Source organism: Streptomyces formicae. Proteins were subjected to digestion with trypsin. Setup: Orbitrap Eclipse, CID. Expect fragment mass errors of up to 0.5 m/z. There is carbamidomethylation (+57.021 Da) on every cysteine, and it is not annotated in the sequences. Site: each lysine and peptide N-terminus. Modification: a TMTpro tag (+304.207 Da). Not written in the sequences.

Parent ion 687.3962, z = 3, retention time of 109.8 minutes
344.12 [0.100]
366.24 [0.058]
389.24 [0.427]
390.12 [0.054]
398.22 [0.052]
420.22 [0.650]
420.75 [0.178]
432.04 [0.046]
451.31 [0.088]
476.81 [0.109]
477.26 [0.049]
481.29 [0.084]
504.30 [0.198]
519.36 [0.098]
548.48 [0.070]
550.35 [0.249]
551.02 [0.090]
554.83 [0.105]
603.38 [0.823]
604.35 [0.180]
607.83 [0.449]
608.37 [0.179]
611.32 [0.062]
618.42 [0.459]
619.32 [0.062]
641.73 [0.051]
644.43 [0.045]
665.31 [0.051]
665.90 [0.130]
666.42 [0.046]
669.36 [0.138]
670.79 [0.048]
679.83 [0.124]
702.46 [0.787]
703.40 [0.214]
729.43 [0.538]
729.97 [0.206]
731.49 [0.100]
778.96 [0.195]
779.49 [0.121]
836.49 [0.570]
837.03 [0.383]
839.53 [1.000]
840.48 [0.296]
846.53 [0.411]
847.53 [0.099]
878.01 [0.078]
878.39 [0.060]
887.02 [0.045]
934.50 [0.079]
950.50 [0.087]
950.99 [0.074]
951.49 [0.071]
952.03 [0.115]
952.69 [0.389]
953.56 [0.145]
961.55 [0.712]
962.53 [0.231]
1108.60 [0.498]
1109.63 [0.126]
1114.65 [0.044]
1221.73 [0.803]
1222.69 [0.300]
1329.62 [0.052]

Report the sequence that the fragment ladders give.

At charge 3+, a precursor m/z of 687.3962 gives a neutral mass of 2059.167 Da.

y ions read from the C-terminal end; the starting point is water plus a proton (19.018):
y? 389.24: +370.22 = unidentified residues
y? 504.30: +115.06 = D
y? 603.38: +99.08 = V
y? 702.46: +99.08 = V
y? 839.53: +137.07 = H
y? 952.69: +113.16 = L/I
y? 1329.62: +376.93 = unidentified residues
Remaining mass between the last y ion and MH+: 730.55 = unidentified residues

b-ion series, N-terminus onward, starting at 1.007 (a proton):
b2 519.36: +518.35 = a gap that may be D + V, or L/I + T, after taking off the terminal +304.21 (this step gives no order)
b3 618.42: +99.06 = V
b4 731.49: +113.07 = L/I
b5 846.53: +115.04 = D
b6 961.55: +115.02 = D
b7 1108.60: +147.05 = F
b8 1221.73: +113.13 = L/I

Partial sequence: [518.35 Da]VLDDFLHVVD[370.22 Da]. Leu and Ile weigh the same, so both are written L.

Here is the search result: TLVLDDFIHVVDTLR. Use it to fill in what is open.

[TMTpro]-TL weighs 518.339, for the gap of 518.35.
TLR weighs 370.233, for the gap of 370.22.
The peptide's calculated mass is 2059.164 Da.

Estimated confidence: 99%
Peaks accounted for: 839.53 y7 | 603.38 y5 | 1221.73 b8 | 702.46 y6 | 961.55 b6 | 420.22 y7++ | 836.49 b12++ | 729.43 b10++ | 1108.60 b7 | 618.42 b3 | 607.83 y10++ | 389.24 y3 | 846.53 b5 | 952.69 y8 | 1222.69 b8 13C | 840.48 y7 13C | 550.35 y9++ | 962.53 b6 13C | 703.40 y6 13C | 504.30 y4 | 778.96 b11++ | 604.35 y5 13C | 953.56 y8 13C | 1109.63 b7 13C | 679.83 b9++ | 476.81 y8++ | 554.83 b7++ | 731.49 b4 | 847.53 b5 13C | 519.36 b2 | 878.01 b13-H2O++ | 611.32 b8++ | 619.32 b3 13C | 366.24 b4++ | 390.12 y3 13C | 1329.62 y11 | 665.31 y11++ | 887.02 b13++